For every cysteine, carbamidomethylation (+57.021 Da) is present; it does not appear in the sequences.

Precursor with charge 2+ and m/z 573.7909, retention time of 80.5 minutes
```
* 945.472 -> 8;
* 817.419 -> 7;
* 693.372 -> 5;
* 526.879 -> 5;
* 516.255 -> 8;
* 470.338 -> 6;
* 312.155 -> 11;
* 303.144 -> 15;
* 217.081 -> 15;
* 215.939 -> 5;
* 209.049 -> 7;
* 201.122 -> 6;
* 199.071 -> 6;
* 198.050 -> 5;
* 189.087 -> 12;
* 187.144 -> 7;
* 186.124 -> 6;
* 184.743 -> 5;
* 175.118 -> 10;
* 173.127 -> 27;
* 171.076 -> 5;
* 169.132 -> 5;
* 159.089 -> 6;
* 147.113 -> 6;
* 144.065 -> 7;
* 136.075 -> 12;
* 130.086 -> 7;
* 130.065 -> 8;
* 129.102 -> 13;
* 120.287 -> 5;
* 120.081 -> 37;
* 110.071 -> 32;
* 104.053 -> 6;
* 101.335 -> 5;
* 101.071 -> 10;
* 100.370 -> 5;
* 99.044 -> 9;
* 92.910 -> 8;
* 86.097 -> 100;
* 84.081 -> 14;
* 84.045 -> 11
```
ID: DTLSTLVNHF 90%
Calculated mass: 1145.5717 Da
Precursor mass error: -3.9 ppm
Bond coverage: 4 of 9
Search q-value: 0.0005
Protein: Acetyl-coenzyme A carboxylase carboxyl transferase subunit beta (accD, A0A0K2GA92)
Taxon: Nitrospira moscoviensis
Matched peaks: 86.097 = L/I immonium, 110.071 = H immonium, 120.081 = F immonium, 173.127 = int LS-28, 189.087 = a2, 199.071 = b2-18, 201.122 = int LS, 217.081 = b2, 303.144 = y2, 312.155 = b3-18, 516.255 = y4, 817.419 = y7

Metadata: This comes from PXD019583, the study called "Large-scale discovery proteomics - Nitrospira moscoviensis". The analysed material came from Nitrospira moscoviensis. The sample: run type: fraction series; strain: M-1; genome: NZ_CP011801.1; material: cells; medium: NOB mineral salts medium with nitrite; setting: membrane bioreactor, steady state; extract: soluble protein fraction, high pH reversed-phase fractionated; fraction: high pH fraction 8. Enzyme: trypsin. Instrument used: Q Exactive.